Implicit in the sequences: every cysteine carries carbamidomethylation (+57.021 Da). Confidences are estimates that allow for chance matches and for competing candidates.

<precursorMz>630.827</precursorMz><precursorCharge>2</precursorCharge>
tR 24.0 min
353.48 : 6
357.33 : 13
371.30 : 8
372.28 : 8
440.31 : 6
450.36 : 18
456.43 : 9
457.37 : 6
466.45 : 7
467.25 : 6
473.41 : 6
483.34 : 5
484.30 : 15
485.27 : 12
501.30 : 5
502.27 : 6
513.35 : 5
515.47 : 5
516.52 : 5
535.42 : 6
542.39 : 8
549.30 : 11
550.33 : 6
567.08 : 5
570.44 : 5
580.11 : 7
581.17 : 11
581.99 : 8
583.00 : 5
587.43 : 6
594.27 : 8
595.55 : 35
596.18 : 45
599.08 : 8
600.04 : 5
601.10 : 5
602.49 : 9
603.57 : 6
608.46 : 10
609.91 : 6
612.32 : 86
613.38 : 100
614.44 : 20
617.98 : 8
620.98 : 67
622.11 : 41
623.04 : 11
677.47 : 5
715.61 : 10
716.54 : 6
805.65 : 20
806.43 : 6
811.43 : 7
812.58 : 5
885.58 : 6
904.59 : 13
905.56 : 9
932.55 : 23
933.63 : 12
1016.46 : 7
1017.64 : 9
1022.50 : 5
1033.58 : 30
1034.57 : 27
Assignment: VQEVQQVSTN(deam)K
P(correct): 95%
Mods: deamidation on N10
Elemental formula: C52H89N15O21
Monoisotopic mass: 1259.6357 Da
Cleavages seen: 6 of 10
Protein match: Fatty acid synthase (Fasn, P19096)
Location: 479-489
Measured neutral mass: 1259.639 Da
Stretches of unproven order: V1-Q2, S8-K11
Peak labels: 450.36 y4 | 549.30 y5 | 677.47 y6 | 805.65 y7 | 904.59 y8 | 1033.58 y9 | 357.33 b3 | 456.43 b4 | 811.43 b7 | 905.56 y8 iso1

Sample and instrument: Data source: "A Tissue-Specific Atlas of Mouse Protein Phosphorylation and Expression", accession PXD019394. Taxonomy: Mus musculus. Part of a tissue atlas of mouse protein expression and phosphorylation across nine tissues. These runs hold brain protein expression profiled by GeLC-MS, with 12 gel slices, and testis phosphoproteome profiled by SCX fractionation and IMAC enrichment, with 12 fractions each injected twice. Recorded for this sample: run type: fraction series; material: brain; extract: whole proteome, in-gel tryptic digest; fraction: 2. Cleaved with trypsin. Fragmentation: CID; instrument: LTQ Orbitrap. Fragment tolerance: 0.5 m/z.